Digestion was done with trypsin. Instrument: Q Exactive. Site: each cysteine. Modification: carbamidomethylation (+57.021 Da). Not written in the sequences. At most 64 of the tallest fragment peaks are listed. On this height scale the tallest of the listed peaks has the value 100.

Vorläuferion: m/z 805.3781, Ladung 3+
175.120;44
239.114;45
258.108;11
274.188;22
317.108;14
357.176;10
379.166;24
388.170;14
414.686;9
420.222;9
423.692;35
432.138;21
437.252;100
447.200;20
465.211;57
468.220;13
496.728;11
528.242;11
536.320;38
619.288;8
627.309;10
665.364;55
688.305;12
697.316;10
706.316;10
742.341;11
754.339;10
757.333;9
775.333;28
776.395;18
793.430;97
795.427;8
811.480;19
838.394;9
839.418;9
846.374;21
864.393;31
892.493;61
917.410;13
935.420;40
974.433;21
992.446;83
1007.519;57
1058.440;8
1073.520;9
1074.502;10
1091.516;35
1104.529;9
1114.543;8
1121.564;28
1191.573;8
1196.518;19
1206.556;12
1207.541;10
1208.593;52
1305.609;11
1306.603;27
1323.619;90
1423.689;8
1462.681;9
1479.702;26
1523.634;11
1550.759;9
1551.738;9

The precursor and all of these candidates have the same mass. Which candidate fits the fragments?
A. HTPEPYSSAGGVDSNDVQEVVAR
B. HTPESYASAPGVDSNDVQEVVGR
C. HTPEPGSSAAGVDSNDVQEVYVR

Best fit: C

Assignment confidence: 99%
Fragment annotation:
  175.120 y1
  239.114 b2
  258.108 internal QE
  274.188 y2
  317.108 internal DSN
  357.176 internal VQE
  388.170 b8-H2O++
  420.222 y3-NH3
  423.692 b9-H2O++
  432.138 internal DSND
  437.252 y3
  447.200 b4-H2O
  465.211 b4
  468.220 b10++
  496.728 b11++
  536.320 y4
  619.288 b6
  665.364 y5
  688.305 b7-H2O
  706.316 b7
  775.333 b8-H2O
  776.395 y6-NH3
  793.430 y6
  846.374 b9-H2O
  864.393 b9
  892.493 y7
  917.410 b10-H2O
  935.420 b10
  974.433 b11-H2O
  992.446 b11
  1007.519 y8
  1091.516 b12
  1104.529 y9-NH3
  1121.564 y9
  1191.573 y10-NH3
  1206.556 b13
  1208.593 y10
  1305.609 y11-H2O
  1306.603 y11-NH3
  1323.619 y11
  1462.681 y13-NH3
  1479.702 y13
  1550.759 y14